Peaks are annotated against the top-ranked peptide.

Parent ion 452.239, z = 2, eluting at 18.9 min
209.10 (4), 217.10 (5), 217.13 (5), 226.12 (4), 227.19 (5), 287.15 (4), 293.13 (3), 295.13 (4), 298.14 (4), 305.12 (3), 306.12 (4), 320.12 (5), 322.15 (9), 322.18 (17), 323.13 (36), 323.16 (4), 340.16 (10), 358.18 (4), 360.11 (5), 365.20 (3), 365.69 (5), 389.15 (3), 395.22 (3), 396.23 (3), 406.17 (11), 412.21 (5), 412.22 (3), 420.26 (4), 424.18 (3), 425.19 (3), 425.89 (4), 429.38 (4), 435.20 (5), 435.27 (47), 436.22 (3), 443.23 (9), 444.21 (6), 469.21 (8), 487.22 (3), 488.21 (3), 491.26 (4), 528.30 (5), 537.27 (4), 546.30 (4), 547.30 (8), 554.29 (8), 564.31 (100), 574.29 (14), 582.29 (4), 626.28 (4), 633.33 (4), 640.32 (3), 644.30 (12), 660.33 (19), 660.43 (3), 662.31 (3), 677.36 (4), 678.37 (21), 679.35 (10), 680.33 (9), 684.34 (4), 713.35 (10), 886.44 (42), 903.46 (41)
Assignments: y2 +FR = 322.18 | y3 +L = 435.27 | y4 +E = 564.31 | y5 +N = 678.37 | b2 +D[Dehydrated]K = 226.12 | b3 +N = 340.16 | b4 +E = 469.21 | b5 +L = 582.29 | y4-H2O = 546.30 | y6-NH3++ = 395.22 | b3-H2O = 322.15 | b3-NH3 = 323.13 | p-H2O++ = 443.23 | p = 903.46
Call: D[Dehydrated]KNELFR
Estimated confidence: probable
Not ruled out: none
Modifications: dehydration on D1
Monoisotopic mass: 902.4610 Da
Backbone bonds with an ion: 4 of 6
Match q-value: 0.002
Observed mass: 902.463 Da

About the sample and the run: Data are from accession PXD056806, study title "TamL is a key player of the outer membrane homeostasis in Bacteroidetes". Sampled organism(s): Flavobacterium johnsoniae. Experimental condition: medium: CYE medium. Digestion enzyme: trypsin. The mass spectrometer used for acquisition was timsTOF Pro.